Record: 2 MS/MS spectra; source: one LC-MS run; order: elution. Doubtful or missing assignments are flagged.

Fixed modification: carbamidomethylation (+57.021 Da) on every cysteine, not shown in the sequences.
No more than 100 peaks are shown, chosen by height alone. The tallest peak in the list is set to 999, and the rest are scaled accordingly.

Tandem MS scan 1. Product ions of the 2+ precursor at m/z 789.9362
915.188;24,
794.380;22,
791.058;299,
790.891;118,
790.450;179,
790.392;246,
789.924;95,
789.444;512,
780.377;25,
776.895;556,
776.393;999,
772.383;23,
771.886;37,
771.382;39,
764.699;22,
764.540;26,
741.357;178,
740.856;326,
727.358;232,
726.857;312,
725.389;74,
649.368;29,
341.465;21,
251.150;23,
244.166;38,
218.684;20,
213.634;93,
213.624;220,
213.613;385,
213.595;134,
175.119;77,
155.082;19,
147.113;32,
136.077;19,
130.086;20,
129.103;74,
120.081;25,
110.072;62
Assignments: none
Likeliest peptide: no confident match

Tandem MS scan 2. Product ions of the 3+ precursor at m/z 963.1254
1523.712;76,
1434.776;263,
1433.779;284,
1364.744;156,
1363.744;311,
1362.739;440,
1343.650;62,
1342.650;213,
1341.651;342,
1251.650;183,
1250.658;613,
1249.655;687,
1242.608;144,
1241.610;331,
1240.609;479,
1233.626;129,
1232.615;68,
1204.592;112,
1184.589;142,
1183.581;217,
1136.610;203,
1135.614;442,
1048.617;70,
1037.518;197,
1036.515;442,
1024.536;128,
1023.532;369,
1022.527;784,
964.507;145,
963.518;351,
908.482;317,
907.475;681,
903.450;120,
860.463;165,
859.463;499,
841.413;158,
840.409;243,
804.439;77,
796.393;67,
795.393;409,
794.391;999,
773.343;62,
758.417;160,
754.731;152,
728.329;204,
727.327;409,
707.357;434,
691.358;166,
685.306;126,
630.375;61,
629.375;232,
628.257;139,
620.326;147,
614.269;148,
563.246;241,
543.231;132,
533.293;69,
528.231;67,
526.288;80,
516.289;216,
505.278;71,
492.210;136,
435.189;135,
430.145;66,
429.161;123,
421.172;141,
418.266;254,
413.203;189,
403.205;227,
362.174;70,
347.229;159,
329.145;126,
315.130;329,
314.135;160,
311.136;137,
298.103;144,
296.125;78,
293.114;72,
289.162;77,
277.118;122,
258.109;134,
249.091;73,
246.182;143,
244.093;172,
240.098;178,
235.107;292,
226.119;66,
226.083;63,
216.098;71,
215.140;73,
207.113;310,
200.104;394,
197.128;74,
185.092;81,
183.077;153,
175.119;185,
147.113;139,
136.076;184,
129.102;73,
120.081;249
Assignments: none
Likeliest peptide: none found

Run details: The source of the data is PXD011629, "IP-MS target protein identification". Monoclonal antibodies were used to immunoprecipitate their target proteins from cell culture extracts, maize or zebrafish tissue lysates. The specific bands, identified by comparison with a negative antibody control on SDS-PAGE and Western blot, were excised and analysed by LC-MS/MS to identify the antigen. Conditions of this sample: material: SDS-PAGE gel band of immunoprecipitate; treatment: immunoprecipitation with monoclonal antibody; extract: antibody pull-down, in-gel digest. Proteins were subjected to digestion with trypsin. The spectra were recorded with HCD fragmentation.